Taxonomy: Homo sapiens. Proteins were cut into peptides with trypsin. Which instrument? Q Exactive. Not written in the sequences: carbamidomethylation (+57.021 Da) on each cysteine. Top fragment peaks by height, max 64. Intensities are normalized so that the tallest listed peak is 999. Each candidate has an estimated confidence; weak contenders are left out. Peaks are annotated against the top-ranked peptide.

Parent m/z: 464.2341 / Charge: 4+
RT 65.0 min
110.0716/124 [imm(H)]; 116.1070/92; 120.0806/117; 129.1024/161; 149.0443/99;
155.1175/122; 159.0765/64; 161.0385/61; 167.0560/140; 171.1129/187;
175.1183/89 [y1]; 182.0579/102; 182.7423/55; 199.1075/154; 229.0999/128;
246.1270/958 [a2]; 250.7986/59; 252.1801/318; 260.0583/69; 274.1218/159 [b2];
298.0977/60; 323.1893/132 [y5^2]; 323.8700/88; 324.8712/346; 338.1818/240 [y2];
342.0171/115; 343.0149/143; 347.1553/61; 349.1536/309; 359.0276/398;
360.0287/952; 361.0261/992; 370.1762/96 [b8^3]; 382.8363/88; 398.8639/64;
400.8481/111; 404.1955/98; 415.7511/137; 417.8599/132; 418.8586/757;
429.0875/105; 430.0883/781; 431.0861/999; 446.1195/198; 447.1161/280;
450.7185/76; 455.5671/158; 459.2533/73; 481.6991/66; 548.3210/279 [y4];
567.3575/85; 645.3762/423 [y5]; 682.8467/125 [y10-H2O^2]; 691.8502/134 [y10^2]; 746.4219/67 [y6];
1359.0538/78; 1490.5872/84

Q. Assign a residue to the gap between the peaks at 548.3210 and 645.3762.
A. The difference is 97.0552, which corresponds to proline (P), residue mass 97.0528.

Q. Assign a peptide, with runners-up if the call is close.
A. CLPTPK(+114.04)CHTPPLYR - near certain

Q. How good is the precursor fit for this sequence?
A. Theoretical m/z 464.2342; mass error -0.2 ppm.

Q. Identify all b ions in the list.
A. b2 and b8.